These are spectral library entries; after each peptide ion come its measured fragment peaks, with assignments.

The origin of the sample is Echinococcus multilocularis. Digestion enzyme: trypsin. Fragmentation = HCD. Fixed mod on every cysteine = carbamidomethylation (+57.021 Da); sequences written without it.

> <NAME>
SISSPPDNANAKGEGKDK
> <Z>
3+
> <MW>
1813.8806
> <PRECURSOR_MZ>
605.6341
m/z,abundance,assignment
128.108,3,
129.102,28,y1-H2O
130.087,3,y1-NH3
145.098,9,
147.076,4,
147.113,5,y1
157.061,3,
157.097,4,
173.092,5,
173.129,100,a2
173.146,5,
175.120,4,
201.124,26,b2
216.225,21,
262.140,6,y2
270.145,9,b3-H2O
302.646,10,
310.140,5,int. PPD
319.172,6,
447.260,4,y4
480.904,12,
572.798,3,
573.297,4,
590.289,7,
633.320,9,y6
638.799,6,
647.805,8,
656.809,8,
663.323,3,y13-H2O++
663.827,4,y13-NH3++
672.336,18,y13++
711.846,8,y14-H2O++
712.351,12,y14-NH3++
720.857,86,y14++
761.412,3,y7
764.372,6,y15++
807.891,8,y16++
818.428,6,
994.478,4,
1343.648,9,y13
//
ID confidence: confident

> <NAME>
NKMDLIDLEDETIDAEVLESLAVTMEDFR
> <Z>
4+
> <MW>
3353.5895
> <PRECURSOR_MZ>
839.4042
m/z,abundance,assignment
243.136,13,int. LE
245.076,16,int. ED
300.154,12,int. IDA
302.667,9,
312.155,14,int. TID-H2O
316.114,23,int. DAE
322.187,100,y2
328.113,11,
330.165,8,int. TID
342.202,10,int. DLI
358.160,12,int. DLE
360.158,8,int. MDL
415.181,15,int. DAEV
437.213,12,y3
489.211,12,b4
528.266,9,
566.257,24,y4
574.305,11,a5
602.299,19,b5
688.401,18,
695.357,15,
697.293,45,y5
715.381,33,b6
798.344,98,y6
801.487,15,
830.405,34,b7
842.433,9,
897.412,68,y7
914.594,11,
915.585,10,
943.492,15,b8
968.450,78,y8
971.496,12,
1072.532,13,b9
1081.534,14,y9
1168.561,23,y10
1187.548,9,b10
1297.618,14,y11
1298.600,12,b11-H2O
1410.684,12,y12
//
ID confidence: confident